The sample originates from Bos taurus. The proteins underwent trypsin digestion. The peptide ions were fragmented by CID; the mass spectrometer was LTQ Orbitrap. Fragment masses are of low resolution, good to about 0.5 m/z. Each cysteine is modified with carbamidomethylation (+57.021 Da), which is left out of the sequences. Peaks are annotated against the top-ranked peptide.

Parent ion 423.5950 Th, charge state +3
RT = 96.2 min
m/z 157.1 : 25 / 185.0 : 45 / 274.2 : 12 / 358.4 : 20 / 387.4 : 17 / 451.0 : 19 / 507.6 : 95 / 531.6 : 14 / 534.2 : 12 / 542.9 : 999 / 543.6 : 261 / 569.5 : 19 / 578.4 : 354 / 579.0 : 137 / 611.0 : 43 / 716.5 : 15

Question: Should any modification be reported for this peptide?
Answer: No, none to report.

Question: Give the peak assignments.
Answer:
- 507.6: y8++
- 542.9: y9++ +A
- 578.4: y10++ +A
- 185.0: b2 +IA

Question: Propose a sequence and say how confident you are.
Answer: IAAIRDELLVR, 99%

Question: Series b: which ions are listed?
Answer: b2.

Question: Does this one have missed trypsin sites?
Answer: The chain stayed uncut after R5, which makes 1.

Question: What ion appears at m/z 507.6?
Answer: It is y8++ at m/z 507.6: the last 8 residues (IRDELLVR), charge 2+.

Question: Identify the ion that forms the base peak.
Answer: The ion observed at m/z 542.9 is y9++. It represents the last 9 residues (AIRDELLVR), charge 2+.